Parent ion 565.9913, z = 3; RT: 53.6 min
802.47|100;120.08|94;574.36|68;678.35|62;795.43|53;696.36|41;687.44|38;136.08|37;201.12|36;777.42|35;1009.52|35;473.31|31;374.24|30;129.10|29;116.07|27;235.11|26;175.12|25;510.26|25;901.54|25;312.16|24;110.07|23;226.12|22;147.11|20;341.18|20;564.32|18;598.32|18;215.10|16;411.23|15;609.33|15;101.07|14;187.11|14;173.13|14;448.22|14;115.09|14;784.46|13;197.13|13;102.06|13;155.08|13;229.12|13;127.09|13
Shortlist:
1. VPTPDVSVVDLTVNLK	very high, 98%
PTMs: none
Formula: C76H130N18O25
Precursor error: +3.9 ppm
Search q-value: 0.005
Precursor neutral mass: 1694.952 Da
Fragment assignments: [(129.10, "y1-H2O"), (147.11, "y1"), (173.13, "int TV-CO"), (187.11, "int VS"), (197.13, "b2"), (201.12, "int TV"), (215.10, "int DV"), (229.12, "int DL"), (312.16, "int PDV"), (374.24, "y3"), (473.31, "y4"), (510.26, "b5"), (574.36, "y5"), (609.33, "b6"), (678.35, "b7-H2O"), (687.44, "y6"), (696.36, "b7"), (777.42, "b8-H2O"), (784.46, "y7-H2O"), (795.43, "b8"), (802.47, "y7"), (901.54, "y8"), (1009.52, "b10")]

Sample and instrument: enzyme=trypsin. The instrument in this experiment was Orbitrap Exploris 480; ions were fragmented by HCD.